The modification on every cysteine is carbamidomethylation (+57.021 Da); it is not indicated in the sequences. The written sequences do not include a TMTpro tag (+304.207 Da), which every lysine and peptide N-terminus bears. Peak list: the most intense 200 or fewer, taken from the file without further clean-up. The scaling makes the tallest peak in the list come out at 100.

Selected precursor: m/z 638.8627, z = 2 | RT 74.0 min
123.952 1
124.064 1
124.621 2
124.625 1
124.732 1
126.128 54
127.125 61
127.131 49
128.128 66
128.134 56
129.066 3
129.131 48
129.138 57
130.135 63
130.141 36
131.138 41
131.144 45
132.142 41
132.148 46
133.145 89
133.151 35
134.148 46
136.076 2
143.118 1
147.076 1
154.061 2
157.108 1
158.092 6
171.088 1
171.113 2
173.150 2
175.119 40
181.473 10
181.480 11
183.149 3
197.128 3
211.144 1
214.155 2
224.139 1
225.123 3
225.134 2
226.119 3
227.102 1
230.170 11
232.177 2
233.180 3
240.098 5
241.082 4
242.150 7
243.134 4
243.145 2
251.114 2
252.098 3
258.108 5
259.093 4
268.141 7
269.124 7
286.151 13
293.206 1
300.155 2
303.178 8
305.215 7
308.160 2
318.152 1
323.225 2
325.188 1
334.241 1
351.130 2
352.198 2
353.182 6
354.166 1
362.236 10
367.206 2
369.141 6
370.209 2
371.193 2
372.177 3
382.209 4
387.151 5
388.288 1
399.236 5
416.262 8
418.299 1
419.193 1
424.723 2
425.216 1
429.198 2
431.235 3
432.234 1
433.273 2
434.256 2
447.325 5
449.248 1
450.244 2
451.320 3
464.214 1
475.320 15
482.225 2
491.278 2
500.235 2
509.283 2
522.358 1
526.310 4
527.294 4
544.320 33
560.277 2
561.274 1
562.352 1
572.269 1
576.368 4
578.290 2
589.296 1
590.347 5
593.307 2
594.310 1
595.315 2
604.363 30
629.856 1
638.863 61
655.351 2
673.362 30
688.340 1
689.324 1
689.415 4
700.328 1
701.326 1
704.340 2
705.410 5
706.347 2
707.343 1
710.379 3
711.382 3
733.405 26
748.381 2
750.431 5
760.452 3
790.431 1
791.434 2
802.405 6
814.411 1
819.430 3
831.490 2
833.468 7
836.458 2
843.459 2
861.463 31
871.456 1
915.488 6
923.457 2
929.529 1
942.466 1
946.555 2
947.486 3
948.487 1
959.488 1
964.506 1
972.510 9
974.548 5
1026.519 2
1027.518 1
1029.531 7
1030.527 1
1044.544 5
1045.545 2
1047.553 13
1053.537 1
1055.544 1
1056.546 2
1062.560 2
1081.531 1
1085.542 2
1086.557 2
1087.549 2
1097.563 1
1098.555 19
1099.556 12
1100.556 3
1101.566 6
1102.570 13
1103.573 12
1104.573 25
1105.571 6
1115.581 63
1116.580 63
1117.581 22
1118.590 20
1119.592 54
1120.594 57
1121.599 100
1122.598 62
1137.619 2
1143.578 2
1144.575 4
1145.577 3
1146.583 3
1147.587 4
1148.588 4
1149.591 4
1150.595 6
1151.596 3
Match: GLEEQLQR, 99%
Calculated mass: 1275.7108 Da
Precursor mass error: +0.1 ppm
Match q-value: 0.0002
Protein: Rootletin (Crocc, Q8CJ40)
Residues the ladder does not order: none
What each peak is: 133.145 is tag reporter; 128.128 is tag reporter; 130.135 is tag reporter; 127.125 is tag reporter; 638.863 is precursor²⁺; 129.138 is tag reporter; 128.134 is tag reporter; 126.128 is tag reporter; 127.131 is tag reporter; 129.131 is tag reporter; 132.148 is tag reporter; 134.148 is tag reporter; 131.144 is tag reporter; 131.138 is tag reporter; 132.142 is tag reporter; 175.119 is y1; 130.141 is tag reporter; 133.151 is tag reporter; 544.320 is y4; 861.463 is b5; 673.362 is y5; 604.363 is b3; 733.405 is b4; 475.320 is b2; 286.151 is y2-NH3; 362.236 is b1; 303.178 is y2; 416.262 is y3; 833.468 is a5; 305.215 is whole tag; 158.092 is y1-NH3; 802.405 is y6; 915.488 is y7; 353.182 is int. EQL-H2O; 369.141 is int. EEQ-H2O; 974.548 is b6; 705.410 is a4; 447.325 is a2; 399.236 is y3-NH3; 387.151 is int. EEQ; 526.310 is y4-H2O; 527.294 is y4-NH3; 576.368 is a3; 372.177 is int. LEE; 843.459 is b5-H2O; 946.555 is a6; 500.235 is int. LEEQ; 371.193 is int. EQL; 370.209 is int. QLQ; 655.351 is y5-H2O; 629.856 is precursor-H2O²⁺; 157.108 is y1-H2O; 354.166 is int. LEE-H2O; 449.248 is y7-H2O²⁺; 334.241 is a1

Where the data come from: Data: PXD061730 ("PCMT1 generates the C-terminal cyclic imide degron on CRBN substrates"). Species in the dataset: Homo sapiens and Mus musculus. Sample conditions: run type: fraction series; material: hippocampus; tmt channels: wild type and Crbn knockout mice (4 each); fraction: 14. The digest was prepared with trypsin. Fragment spectra were generated by HCD and measured on Orbitrap Eclipse.